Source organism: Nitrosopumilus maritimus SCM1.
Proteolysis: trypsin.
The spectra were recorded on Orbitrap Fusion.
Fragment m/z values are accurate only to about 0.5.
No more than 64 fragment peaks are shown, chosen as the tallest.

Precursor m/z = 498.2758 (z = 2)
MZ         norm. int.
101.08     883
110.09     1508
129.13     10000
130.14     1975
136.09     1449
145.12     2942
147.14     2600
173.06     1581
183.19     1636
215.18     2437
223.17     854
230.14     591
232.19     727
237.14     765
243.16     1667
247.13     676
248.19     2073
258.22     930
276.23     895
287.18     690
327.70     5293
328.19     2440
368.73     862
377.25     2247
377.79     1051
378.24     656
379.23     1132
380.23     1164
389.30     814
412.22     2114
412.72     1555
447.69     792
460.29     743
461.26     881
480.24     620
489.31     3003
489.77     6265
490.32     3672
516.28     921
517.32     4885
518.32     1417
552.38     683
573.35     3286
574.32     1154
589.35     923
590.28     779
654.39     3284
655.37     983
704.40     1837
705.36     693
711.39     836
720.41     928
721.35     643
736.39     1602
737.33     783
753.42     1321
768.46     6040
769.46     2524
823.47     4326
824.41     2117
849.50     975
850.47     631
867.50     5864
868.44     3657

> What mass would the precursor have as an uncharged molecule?
994.537 Da, where the mass equals 2 times (m/z − 1.00728).

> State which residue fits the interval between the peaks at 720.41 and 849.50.
The gap equals 129.09 and corresponds to glutamate (E), which has a residue mass of 129.04.

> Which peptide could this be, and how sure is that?
KVSEYLEK
Chance of being right: 0.99
Lower-ranked matches: none

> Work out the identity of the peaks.
147.14 = y(1) | 276.23 = y(2) | 389.30 = y(3) | 552.38 = y(4) | 768.46 = y(6) | 867.50 = y(7) | 720.41 = b(6) | 849.50 = b(7) | 129.13 = y(1)-H2O | 258.22 = y(2)-H2O | 589.35 = b(5)-H2O | 101.08 = a(1) | 287.18 = a(3) | 489.31 = precursor-H2O++ | 136.09 = immonium Y | 769.46 = y(6) isotope | 868.44 = y(7) isotope

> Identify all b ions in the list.
b6 and b7.

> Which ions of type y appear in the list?
y1, y2, y3, y4, y6 and y7.

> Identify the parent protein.
Uncharacterized protein (Nmar_0045, A9A536), residues 93 to 100.

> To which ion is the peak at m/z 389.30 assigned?
m/z 389.30 is due to y(3), that is, the last 3 residues (LEK), charge 1+.